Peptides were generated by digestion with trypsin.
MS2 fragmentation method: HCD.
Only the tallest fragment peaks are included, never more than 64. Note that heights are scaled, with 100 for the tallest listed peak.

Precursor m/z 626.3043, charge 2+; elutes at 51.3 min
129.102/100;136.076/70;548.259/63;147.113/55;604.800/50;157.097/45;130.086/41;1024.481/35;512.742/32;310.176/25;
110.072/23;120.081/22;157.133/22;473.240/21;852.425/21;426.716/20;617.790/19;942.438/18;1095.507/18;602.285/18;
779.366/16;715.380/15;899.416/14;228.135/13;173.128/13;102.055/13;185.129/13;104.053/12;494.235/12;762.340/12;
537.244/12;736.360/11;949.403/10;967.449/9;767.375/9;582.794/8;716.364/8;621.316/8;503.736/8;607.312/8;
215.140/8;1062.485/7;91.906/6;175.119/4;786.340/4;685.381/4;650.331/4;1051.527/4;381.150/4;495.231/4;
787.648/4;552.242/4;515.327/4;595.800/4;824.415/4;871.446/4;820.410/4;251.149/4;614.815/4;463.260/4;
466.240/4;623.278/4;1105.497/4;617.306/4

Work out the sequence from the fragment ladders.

The 2+ precursor at m/z 626.3043 corresponds to a neutral mass of 1250.594 Da.

y ions read from the C-terminal end; the starting point is water plus a proton (19.018):
y1 147.113: +128.095 = K
y2 310.176: +163.063 = Y
y3 473.240: +163.064 = Y
y4 602.285: +129.045 = E
y6 852.425: +250.140 = a gap that fits H + L/I (order open)
y7 967.449: +115.024 = D
y8 1024.481: +57.032 = G
y9 1095.507: +71.026 = A
What is left from the last y ion to MH+: 156.09 = a gap that fits R, or G + V (order open)

From a start of one proton (1.007), the b ions read from the N-terminal end:
b 157.097: +156.090 = a gap that fits R, or G + V (order open)
b 228.135: +71.038 = A
b 537.244: +309.109 = an unassigned stretch
b 650.331: +113.087 = L/I
b 779.366: +129.035 = E
b 942.438: +163.072 = Y
b 1105.497: +163.059 = Y
Taking water and the last b ion from MH+ leaves 128.09 = K

Given the precursor mass, the b ion at 537.244 and the y ion at 852.425 break bonds that are 137.06 apart: H

Together the steps give <156.090>AGDHLEYYK, with each open stretch written as its mass. Any L could be I.

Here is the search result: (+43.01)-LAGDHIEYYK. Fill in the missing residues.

Gap 156.090 -> (+43.01)-L (156.090)
Peptide mass: 1250.593 Da (calculated).

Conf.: confident
Interpreted peaks: {"y1 +K": 147.11, "y2 +Y": 310.18, "y3 +Y": 473.24, "y4 +E": 602.29, "y6 +HI": 852.43, "y6²⁺": 426.72, "y7 +D": 967.45, "y8 +G": 1024.48, "y8²⁺": 512.74, "y9 +A": 1095.51, "y9²⁺": 548.26, "b1 +(+43.01)-L": 157.10, "b2 +A": 228.14, "b5 +GDH": 537.24, "b6 +I": 650.33, "b7 +E": 779.37, "b8 +Y": 942.44, "b9 +Y": 1105.50, "y1-NH3": 130.09, "y8-H2O²⁺": 503.74, "a1": 129.10, "precursor-H2O²⁺": 617.31, "precursor-NH3²⁺": 617.79, "internal HI": 251.15, "internal AGDH": 381.15, "immonium E": 102.06, "immonium H": 110.07, "immonium Y": 136.08}